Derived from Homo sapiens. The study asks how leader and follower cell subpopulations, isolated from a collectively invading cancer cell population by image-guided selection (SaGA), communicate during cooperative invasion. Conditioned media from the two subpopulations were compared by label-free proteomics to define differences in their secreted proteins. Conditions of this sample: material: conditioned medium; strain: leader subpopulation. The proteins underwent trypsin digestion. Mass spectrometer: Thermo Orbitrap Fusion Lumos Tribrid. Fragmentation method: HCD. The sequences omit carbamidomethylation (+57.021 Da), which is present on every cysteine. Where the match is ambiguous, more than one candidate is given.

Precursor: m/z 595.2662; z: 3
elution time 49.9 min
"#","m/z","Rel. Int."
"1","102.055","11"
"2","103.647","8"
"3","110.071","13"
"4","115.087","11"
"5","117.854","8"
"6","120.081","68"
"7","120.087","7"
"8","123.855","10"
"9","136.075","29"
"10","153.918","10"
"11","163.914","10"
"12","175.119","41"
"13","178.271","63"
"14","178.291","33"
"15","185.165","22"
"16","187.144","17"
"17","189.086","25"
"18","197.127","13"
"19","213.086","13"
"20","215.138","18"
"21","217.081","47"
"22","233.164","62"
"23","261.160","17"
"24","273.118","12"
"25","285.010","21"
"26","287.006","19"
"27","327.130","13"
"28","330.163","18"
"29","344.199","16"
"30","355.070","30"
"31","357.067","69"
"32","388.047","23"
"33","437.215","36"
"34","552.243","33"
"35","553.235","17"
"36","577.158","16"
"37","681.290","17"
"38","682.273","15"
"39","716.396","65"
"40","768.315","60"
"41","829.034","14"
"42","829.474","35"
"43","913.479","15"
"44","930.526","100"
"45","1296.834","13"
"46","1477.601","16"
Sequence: SESELIDELSEDFDR 90%
Modified residues: none | Calculated monoisotopic mass: 1782.7796 Da | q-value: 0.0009 | Organism: Homo sapiens | Observed mass: 1782.777 Da | Residues whose order the peaks leave open: S1-E2, S3-L9, F13-D14
Peak labels: y1 +R (175.119), y3 +FD (437.215), y4 +D (552.243), y5 +E (681.290), y6 +S (768.315), b2 +SE (217.081), y2-NH3 (273.118), a2 (189.086), internal SEL (330.163), imm E (102.055), imm F (120.081)